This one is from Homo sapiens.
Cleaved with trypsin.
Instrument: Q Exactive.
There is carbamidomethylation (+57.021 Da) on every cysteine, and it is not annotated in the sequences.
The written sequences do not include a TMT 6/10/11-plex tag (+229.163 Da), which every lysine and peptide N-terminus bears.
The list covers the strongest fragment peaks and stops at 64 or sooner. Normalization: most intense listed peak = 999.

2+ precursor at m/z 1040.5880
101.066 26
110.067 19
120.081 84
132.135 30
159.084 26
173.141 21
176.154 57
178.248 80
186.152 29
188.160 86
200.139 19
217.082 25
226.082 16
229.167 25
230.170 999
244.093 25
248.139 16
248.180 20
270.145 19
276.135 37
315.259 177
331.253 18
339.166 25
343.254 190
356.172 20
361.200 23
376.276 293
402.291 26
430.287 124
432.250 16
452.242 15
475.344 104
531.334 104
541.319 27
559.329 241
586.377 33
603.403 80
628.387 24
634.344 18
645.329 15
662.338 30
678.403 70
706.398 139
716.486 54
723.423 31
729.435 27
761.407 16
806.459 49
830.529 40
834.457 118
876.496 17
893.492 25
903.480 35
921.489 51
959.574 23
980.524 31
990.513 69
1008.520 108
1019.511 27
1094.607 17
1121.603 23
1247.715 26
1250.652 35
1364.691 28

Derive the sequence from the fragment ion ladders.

The 2+ precursor at m/z 1040.5880 corresponds to a neutral mass of 2079.161 Da.

The y series goes from the C-terminus, and its starting value is water plus a proton (19.018):
y1 376.276: +357.258 = K(+229.16)
y2 475.344: +99.068 = V
y3 603.403: +128.059 = Q
y4 716.486: +113.083 = L/I
y5 830.529: +114.043 = N
y6 959.574: +129.045 = E
Delta mass, final y ion to intact peptide (MH+): 1120.59 = a gap that this step does not resolve

b-ion ladder, read starting at the N-terminus, from a single proton (1.007):
b1 343.254: +342.247 = L/I with the terminal +229.16
b2 430.287: +87.033 = S
b3 559.329: +129.042 = E
b4 706.398: +147.069 = F
b5 834.457: +128.059 = Q
b6 921.489: +87.032 = S
b7 1008.520: +87.031 = S
b8 1121.603: +113.083 = L/I
b9 1250.652: +129.049 = E
b10 1364.691: +114.039 = N

Assigned peptide ISEFQSSIENLQVK, theoretical mass 2079.162 Da. The ladders do not distinguish L from I.

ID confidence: confident, 99%
Fragment ions: imm. F at 120.081 | SE internal at 217.082 | EN-H2O internal at 226.082 | intact tag at 230.170 | EN internal at 244.093 | FQ-CO internal at 248.139 | FQ internal at 276.135 | a1+ at 315.259 | b1+ at 343.254 | y1+ at 376.276 | a2+ at 402.291 | b2+ at 430.287 | y2+ at 475.344 | a3+ at 531.334 | b3-H2O+ at 541.319 | b3+ at 559.329 | y3-NH3+ at 586.377 | y3+ at 603.403 | a4+ at 678.403 | b4+ at 706.398 | y4+ at 716.486 | a5+ at 806.459 | y5+ at 830.529 | b5+ at 834.457 | a6+ at 893.492 | b6-H2O+ at 903.480 | b6+ at 921.489 | y6+ at 959.574 | a7+ at 980.524 | b7-H2O+ at 990.513 | b7+ at 1008.520 | b8+ at 1121.603 | b9+ at 1250.652 | b10+ at 1364.691